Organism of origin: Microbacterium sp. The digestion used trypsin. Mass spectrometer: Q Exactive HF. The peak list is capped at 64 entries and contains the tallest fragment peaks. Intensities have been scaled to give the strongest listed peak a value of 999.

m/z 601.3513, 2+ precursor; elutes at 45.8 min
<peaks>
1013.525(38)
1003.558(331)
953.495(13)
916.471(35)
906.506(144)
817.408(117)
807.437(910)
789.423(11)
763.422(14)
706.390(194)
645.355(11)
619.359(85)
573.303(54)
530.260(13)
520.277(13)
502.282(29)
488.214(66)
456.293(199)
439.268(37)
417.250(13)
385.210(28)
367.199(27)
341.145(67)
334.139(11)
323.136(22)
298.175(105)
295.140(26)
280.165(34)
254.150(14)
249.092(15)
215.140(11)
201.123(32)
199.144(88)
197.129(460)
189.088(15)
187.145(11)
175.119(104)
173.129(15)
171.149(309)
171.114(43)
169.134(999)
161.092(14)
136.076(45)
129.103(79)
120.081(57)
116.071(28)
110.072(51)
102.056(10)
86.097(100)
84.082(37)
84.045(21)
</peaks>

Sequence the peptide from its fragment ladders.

The 2+ precursor at m/z 601.3513 corresponds to a neutral mass of 1200.688 Da.

y series, reading in from the C-terminus, initial value water plus a proton (19.018):
y1 175.119: +156.101 = R
y? 456.293: +281.174 = an unread stretch
y? 619.359: +163.066 = Y
y? 706.390: +87.031 = S
y? 807.437: +101.047 = T
y? 906.506: +99.069 = V
y? 1003.558: +97.052 = P
From the last y ion to the intact peptide (MH+): 198.14 = tentatively V + V

Result: [198.14 Da]PVTSY[281.174 Da]R, incomplete where a mass is shown.

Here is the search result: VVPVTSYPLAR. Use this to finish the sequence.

The gap of 198.14 is VV, calculated 198.137.
The gap of 281.174 is PLA, calculated 281.174.
Peptide mass: 1200.687 Da (calculated).

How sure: near certain, 99%
Matched peaks: 86.097 is imm(L/I), 136.076 is imm(Y), 161.092 is int(TS-CO), 169.134 is int(VP-CO), 171.149 is a2, 173.129 is int(VT-CO), 175.119 is y1, 189.088 is int(TS), 197.129 is int(VP), 199.144 is b2, 201.123 is int(VT), 280.165 is int(PVT-H2O), 298.175 is int(PVT), 385.210 is int(PVTS), 439.268 is y4-NH3, 456.293 is y4, 502.282 is y9²⁺, 619.359 is y5, 706.390 is y6, 789.423 is y7-H2O, 807.437 is y7, 906.506 is y8, 1003.558 is y9